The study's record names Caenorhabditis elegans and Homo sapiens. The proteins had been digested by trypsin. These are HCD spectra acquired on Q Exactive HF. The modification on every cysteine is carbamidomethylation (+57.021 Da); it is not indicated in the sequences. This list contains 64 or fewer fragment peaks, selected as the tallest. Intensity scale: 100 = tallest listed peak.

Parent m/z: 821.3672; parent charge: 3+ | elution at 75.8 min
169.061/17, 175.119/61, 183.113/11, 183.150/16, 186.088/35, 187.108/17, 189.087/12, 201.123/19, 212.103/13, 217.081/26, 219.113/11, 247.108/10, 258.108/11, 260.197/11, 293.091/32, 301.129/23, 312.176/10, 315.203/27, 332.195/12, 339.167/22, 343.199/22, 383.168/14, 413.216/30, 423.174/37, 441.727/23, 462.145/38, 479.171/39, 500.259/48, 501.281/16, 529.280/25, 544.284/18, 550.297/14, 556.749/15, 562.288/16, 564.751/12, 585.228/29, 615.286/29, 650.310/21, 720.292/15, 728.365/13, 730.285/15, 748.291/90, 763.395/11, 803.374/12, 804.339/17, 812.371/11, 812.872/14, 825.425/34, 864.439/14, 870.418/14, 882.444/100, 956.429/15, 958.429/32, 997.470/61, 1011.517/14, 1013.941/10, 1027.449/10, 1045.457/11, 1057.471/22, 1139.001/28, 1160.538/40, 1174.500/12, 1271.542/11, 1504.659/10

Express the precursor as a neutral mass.
(m/z − 1.00728) × 3 = 2461.080 Da.

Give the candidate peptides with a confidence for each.
SSAHSDYPISEQYDGPLDSTHR 99%

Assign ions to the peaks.
175.119 y1; 183.113 IS-18 internal; 189.087 ST internal; 201.123 IS internal; 217.081 SE internal; 258.108 EQ internal; 312.176 y2; 383.168 b4; 413.216 y7^2; 423.174 b8^2; 441.727 y8^2; 500.259 y4; 585.228 b6; 615.286 y5; 720.292 a7; 728.365 y6; 730.285 b7-18; 748.291 b7; 825.425 y7; 864.439 y8-18; 882.444 y8; 958.429 b9; 997.470 y9; 1027.449 b10-18; 1045.457 b10; 1160.538 y10; 1174.500 b11; 1504.659 y13

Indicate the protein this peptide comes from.
63 kDa sperm flagellar membrane protein (CELE_ZC247.1, G5EBP5, Caenorhabditis elegans), residues 2149 to 2170.

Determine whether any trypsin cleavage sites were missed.
It has none.

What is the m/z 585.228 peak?
The ion observed at m/z 585.228 is b6. It represents the first 6 residues (SSAHSD), charge 1+.

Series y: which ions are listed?
y1, y2, y4, y5, y6, y7, y8, y9, y10 and y13.